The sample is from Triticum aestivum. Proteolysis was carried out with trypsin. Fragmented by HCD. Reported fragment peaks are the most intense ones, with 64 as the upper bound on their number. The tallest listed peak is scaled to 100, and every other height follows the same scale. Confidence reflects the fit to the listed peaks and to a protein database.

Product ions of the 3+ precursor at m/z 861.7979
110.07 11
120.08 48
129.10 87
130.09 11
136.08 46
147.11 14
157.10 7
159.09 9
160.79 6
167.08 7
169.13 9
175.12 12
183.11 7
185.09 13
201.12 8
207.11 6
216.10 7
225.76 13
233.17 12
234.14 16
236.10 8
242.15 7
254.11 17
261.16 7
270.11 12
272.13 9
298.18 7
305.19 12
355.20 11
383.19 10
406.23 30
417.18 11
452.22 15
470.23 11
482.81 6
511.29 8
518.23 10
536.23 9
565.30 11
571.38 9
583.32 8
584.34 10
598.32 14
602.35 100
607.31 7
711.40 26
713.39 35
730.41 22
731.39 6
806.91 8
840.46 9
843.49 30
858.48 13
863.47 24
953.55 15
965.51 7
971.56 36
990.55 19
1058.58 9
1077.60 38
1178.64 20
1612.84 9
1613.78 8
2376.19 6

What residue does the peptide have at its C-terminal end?
Lysine, i.e. K.

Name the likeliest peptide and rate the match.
{"FLKPDGISIPSSYTSFIQPVTASK": "99%"}

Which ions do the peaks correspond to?
147.11 y(1); 234.14 y(2); 305.19 y(3); 406.23 y(4); 602.35 y(6); 730.41 y(7); 843.49 y(8); 990.55 y(9); 1077.60 y(10); 1178.64 y(11); 1612.84 y(15); 806.91 y(15)^2; 863.47 y(16)^2; 261.16 b(2); 858.48 b(8); 971.56 b(9); 129.10 y(1)-H2O; 130.09 y(1)-NH3; 584.34 y(6)-H2O; 713.39 y(7)-NH3; 583.32 b(5)-H2O; 840.46 b(8)-H2O; 953.55 b(9)-H2O; 233.17 a(2); 157.10 PS-CO internal; 167.08 PS-H2O internal; 183.11 IS-H2O internal; 185.09 PS internal; 201.12 IS internal; 242.15 IQ internal; 254.11 PSS-H2O internal; 270.11 PDG internal; 272.13 PSS internal; 298.18 SIP internal; 383.19 PDGI internal; 470.23 PDGIS internal; 120.08 imm(F); 136.08 imm(Y)

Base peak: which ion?
The ion observed at m/z 602.35 is y(6). It represents the last 6 residues (PVTASK), charge 1+.

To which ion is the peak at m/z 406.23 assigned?
The peak at m/z 406.23 belongs to y(4), i.e. the last 4 residues (TASK), charge 1+.

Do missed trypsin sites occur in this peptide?
No, none.

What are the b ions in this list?
b2, b8 and b9.